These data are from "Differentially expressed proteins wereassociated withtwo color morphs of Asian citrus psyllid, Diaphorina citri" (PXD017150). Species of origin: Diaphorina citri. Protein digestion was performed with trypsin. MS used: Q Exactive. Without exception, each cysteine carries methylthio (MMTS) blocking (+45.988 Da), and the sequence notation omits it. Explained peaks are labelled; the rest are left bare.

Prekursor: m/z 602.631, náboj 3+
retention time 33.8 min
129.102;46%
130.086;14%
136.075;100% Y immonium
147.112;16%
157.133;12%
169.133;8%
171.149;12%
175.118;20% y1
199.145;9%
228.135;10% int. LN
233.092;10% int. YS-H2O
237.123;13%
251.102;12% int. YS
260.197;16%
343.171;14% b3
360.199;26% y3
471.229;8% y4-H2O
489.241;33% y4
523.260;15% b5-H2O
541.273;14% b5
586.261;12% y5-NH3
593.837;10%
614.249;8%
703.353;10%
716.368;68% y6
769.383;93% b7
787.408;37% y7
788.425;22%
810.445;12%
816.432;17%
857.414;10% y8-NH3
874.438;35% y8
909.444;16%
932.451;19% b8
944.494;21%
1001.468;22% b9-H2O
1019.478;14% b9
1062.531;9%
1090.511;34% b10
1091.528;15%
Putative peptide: GREPTLDYSALNEANR
Confidence in the match: high, 99%
Calculated mass: 1804.8704 Da; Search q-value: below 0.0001; Observed mass: 1804.871 Da